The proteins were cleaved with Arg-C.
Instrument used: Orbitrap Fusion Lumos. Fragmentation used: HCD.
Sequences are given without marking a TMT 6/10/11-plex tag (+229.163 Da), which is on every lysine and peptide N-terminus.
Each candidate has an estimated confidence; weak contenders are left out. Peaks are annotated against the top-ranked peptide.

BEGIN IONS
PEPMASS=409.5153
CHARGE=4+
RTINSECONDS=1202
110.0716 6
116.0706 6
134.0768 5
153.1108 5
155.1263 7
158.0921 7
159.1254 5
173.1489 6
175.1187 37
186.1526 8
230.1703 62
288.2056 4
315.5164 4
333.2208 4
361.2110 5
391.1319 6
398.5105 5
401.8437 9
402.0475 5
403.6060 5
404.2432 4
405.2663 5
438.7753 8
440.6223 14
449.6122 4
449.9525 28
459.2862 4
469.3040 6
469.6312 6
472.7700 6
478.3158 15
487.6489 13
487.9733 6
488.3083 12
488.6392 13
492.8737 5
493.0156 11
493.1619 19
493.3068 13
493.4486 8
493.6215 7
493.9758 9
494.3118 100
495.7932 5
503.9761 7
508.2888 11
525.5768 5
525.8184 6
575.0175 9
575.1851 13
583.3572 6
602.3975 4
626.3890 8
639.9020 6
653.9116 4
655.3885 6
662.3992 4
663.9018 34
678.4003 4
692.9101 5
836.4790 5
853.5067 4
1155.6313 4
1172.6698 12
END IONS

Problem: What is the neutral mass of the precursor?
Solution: In daltons, 1634.032, from (m/z − 1.00728) × 4.

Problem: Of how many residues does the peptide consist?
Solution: It contains 8 residues.

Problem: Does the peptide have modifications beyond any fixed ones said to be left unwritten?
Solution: None to report.

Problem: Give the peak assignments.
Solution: cleaved tag 230.17, y1 175.12, b6³⁺ 449.95, b7³⁺ 487.65, b4²⁺ 438.78, y1-NH3 158.09, b5²⁺ 495.79, b1 361.21, y6²⁺ 459.29, a1 333.22, y2 288.21

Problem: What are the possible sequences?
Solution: MKTGNKIR
Confidence: 99%
Close rivals: -

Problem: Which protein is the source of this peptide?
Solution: Putative ribosomal protein eL39-like 5 (RPL39P5, Q59GN2, Homo sapiens), residues 29 to 36; it is shared, with other genes numbering 5.